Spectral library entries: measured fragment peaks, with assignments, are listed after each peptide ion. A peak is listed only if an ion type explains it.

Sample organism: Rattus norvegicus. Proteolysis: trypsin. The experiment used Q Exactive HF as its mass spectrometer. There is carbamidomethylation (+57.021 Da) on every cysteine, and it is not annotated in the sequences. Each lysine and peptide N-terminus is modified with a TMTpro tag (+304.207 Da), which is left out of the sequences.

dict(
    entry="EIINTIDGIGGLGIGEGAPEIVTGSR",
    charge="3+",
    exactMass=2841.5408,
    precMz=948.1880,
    msms=[(1569.823,19,"y17"),(1557.884,5,"b13"),(1539.871,5,"b13-H2O"),(1512.803,7,"y16"),(1387.777,16,"b11"),(1342.697,49,"y14"),(1330.754,12,"b10"),(1285.675,15,"y13"),(1273.733,23,"b9"),(1245.739,7,"a9"),(1172.591,100,"y12"),(1160.649,71,"b8"),(1142.632,9,"b8-H2O"),(1115.569,19,"y11"),(1103.627,27,"b7"),(988.600,29,"b6"),(986.527,49,"y10"),(970.589,27,"b6-H2O"),(929.505,13,"y9"),(875.515,59,"b5"),(858.466,69,"y8"),(857.505,25,"b5-H2O"),(774.468,31,"b4"),(660.425,37,"b3"),(632.373,9,"y6"),(547.341,19,"b2"),(519.289,9,"y5"),(434.257,8,"b1"),(420.220,10,"y4"),(285.156,5,"GIGG internal"),(228.134,6,"IN internal"),(175.119,6,"y1")]
)
Assignment confidence: 99%

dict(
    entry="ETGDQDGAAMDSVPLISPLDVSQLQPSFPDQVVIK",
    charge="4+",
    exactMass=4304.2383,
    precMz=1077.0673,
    msms=[(1581.701,27,"b13"),(1563.691,16,"b13-H2O"),(1544.868,9,"y11-NH3"),(1482.626,15,"b12"),(1464.622,18,"b12-H2O"),(1433.833,100,"y10"),(1395.601,9,"b11"),(1280.572,11,"b10"),(1249.749,12,"y8"),(1149.534,88,"b9"),(1131.521,11,"b9-H2O"),(1102.679,61,"y7"),(1060.487,12,"b8-H2O"),(1007.460,82,"b7"),(950.437,31,"b6"),(932.426,9,"b6-H2O"),(890.598,10,"y5"),(835.413,20,"b5"),(762.541,13,"y4"),(707.353,23,"b4"),(663.473,38,"y3"),(564.404,38,"y2"),(512.271,9,"PLDVS internal"),(451.320,45,"y1"),(434.257,10,"b1"),(341.146,10,"PDQ internal"),(326.171,9,"PLD internal"),(211.144,14,"PL internal")]
)
Assignment confidence: 99%

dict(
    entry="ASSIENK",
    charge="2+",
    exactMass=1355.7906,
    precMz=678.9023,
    msms=[(1356.797,100,"prec"),(981.554,10,"y6"),(906.486,6,"b6"),(894.523,5,"y5"),(807.490,4,"y4"),(792.443,12,"b5"),(694.405,10,"y3"),(669.898,3,"prec-H2O^2"),(663.400,8,"b4"),(645.390,2,"b4-H2O"),(635.405,3,"a4"),(565.363,9,"y2"),(550.316,7,"b3"),(463.283,5,"b2"),(451.320,8,"y1"),(376.251,9,"b1"),(348.257,3,"a1"),(305.214,8,"cleaved tag")]
)
Assignment confidence: 99%

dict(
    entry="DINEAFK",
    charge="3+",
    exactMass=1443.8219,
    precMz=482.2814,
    msms=[(847.447,13,"b5"),(830.421,6,"b5-NH3"),(776.410,47,"b4"),(759.384,12,"b4-NH3"),(748.416,13,"a4"),(669.425,15,"y3"),(647.368,87,"b3"),(619.374,7,"a3"),(598.388,75,"y2"),(533.325,64,"b2"),(505.330,10,"a2"),(451.320,100,"y1"),(420.241,89,"b1"),(305.214,13,"cleaved tag"),(244.093,5,"NE internal"),(226.082,5,"NE-H2O internal"),(120.081,74,"F immonium")]
)
Assignment confidence: 99%